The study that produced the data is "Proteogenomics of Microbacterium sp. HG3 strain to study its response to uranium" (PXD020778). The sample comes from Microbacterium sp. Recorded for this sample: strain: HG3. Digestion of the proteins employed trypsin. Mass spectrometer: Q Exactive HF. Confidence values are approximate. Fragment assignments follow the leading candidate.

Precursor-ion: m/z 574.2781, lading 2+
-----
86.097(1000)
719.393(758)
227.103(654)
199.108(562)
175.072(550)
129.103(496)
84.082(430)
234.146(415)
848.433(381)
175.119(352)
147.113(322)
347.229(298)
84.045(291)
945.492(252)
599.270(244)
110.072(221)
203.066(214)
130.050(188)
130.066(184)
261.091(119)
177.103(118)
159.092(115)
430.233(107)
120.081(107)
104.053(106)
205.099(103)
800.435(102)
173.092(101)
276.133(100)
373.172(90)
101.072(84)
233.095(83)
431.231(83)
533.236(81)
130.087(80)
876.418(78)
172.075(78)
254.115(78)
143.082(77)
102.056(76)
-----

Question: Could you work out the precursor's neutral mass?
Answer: 1146.542 Da, obtained as 2 × (m/z − 1.00728).

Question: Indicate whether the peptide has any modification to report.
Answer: No, none.

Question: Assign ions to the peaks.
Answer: 147.113 (y1); 234.146 (y2); 347.229 (y3); 719.393 (y7); 848.433 (y8); 945.492 (y9); 203.066 (b2); 129.103 (y1-H2O); 130.087 (y1-NH3); 175.072 (a2); 199.108 (internal PE-CO); 227.103 (internal PE); 373.172 (internal SGID); 599.270 (internal PESGID); 84.045 (Imm-E-H2O); 84.082 (Imm-K-NH3); 86.097 (Imm-L/I); 102.056 (Imm-E)

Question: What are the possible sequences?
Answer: DSPESGIDISK
Conf.: firm
Not ruled out: none

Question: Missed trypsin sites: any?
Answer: No, none.